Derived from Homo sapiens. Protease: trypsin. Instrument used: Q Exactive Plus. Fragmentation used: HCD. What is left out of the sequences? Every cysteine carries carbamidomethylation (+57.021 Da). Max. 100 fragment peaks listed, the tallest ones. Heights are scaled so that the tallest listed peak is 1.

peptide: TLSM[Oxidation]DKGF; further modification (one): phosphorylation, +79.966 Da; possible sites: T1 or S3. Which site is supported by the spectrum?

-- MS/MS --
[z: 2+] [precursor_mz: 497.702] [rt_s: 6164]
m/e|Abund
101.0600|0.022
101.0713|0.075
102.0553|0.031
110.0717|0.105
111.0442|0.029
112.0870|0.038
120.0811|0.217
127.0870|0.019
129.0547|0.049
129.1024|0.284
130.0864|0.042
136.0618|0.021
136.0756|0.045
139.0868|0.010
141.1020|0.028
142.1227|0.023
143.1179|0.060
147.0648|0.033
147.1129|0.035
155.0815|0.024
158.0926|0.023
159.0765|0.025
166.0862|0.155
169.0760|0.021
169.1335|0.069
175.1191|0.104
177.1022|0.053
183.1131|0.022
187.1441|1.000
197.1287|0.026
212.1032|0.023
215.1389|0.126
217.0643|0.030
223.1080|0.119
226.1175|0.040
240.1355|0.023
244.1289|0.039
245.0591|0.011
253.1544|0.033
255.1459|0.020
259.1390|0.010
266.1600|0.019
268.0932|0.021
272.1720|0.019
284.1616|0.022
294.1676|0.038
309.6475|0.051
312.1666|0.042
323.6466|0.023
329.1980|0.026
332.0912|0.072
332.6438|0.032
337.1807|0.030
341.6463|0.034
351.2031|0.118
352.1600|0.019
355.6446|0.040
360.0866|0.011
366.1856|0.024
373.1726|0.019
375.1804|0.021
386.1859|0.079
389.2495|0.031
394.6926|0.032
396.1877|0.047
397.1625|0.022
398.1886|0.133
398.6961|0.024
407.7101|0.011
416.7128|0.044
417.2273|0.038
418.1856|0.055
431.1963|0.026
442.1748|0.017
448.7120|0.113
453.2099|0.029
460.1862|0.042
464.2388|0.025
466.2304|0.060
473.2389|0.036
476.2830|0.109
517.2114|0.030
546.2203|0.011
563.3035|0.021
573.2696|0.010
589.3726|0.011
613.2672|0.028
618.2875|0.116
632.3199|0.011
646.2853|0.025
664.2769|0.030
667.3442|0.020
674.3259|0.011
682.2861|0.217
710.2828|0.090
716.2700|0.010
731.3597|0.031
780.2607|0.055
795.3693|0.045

The modification is assigned to S3: TLS[Phospho]M[Oxidation]DKGF. A fit to b2 at 215.1389 and y6 at 780.2607 is obtained with S3 and not with T1.

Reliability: 99%
Labelled peaks:
immonium F	120.0811
y1	166.0862
a2	187.1441
b2-H2O	197.1287
b2	215.1389
y2	223.1080
int(DK)	244.1289
b3-H3PO4	284.1616
y6-H3PO4^2	341.6463
y3	351.2031
y7-H3PO4^2	398.1886
b4-H3PO4	431.1963
precursor-H3PO4^2	448.7120
y4	466.2304
b5-H3PO4	546.2203
y5	613.2672
y6-H3PO4	682.2861
y6-CH4SO	716.2700
y6	780.2607
y7-H3PO4	795.3693